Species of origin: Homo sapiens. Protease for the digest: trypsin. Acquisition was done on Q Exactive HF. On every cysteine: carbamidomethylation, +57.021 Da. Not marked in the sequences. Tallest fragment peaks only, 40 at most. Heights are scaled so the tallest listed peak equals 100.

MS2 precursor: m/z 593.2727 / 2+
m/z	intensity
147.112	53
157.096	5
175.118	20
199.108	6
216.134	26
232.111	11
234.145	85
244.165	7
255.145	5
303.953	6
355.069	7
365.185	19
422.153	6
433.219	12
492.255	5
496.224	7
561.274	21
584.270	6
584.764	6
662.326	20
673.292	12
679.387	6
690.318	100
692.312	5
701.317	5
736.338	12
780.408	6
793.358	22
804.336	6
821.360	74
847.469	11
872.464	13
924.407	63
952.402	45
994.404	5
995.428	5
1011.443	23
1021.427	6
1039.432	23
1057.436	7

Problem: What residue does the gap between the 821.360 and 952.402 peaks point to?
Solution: Peak-to-peak difference 131.042; matches methionine (M), residue mass 131.040.

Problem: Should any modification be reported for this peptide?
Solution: No, none.

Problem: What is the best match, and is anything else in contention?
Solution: RFEQEMMSK
Chance of being right: 99%

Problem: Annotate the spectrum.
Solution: 147.11 is y1; 234.15 is y2; 365.19 is y3; 496.22 is y4; 433.22 is b3; 561.27 is b4; 690.32 is b5; 821.36 is b6; 952.40 is b7; 1039.43 is b8; 216.13 is y2-H2O; 673.29 is b5-NH3; 804.34 is b6-NH3; 1021.43 is b8-H2O; 662.33 is a5; 924.41 is a7; 1011.44 is a8; 584.27 is parent-H2O^2+; 584.76 is parent-NH3^2+

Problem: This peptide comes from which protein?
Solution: STE20-like serine/threonine-protein kinase (SLK, Q9H2G2), residues 862 to 870.